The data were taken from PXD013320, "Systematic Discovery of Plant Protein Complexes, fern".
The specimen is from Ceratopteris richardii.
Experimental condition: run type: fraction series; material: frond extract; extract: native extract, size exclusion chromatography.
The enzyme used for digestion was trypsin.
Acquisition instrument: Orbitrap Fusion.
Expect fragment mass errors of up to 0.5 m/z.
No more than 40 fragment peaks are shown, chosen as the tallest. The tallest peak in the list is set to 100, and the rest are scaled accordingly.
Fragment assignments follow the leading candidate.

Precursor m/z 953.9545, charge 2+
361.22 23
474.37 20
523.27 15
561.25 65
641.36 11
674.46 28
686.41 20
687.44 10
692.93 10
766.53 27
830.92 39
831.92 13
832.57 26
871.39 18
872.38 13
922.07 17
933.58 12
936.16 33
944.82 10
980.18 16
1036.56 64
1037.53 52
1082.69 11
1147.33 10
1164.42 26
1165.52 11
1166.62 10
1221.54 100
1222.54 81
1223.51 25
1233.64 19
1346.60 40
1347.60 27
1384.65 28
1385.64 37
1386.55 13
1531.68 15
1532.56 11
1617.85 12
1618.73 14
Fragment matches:
y3	361.22
y4	474.37
b4	523.27
y5	561.25
y6	674.46
b5	686.41
b5+i	687.44
y13^2	692.93
y14^2	766.53
y15^2	830.92
y8	832.57
b7	871.39
b7+i	872.38
p-H2O^2	944.82
y10	1036.56
y10+i	1037.53
y11	1164.42
y11+i	1165.52
y12	1221.54
y12+i	1222.54
b11	1233.64
b12	1346.60
b12+i	1347.60
y13	1384.65
y14	1531.68
y14+i	1532.56
b15	1617.85
b15+i	1618.73
Proposed peptides:
1. FVEFYGQGM[Oxidation]SALSLADR [firm]
Modified residues: oxidation on M9; Molecular formula: C85H127N21O27S; Precursor error: +0.7 ppm; Matched intensity: 80%; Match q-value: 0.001; Neutral mass: 1905.894 Da; Order not shown by the fragments: F1-V2, G8-M9, S10-A11, D16-R17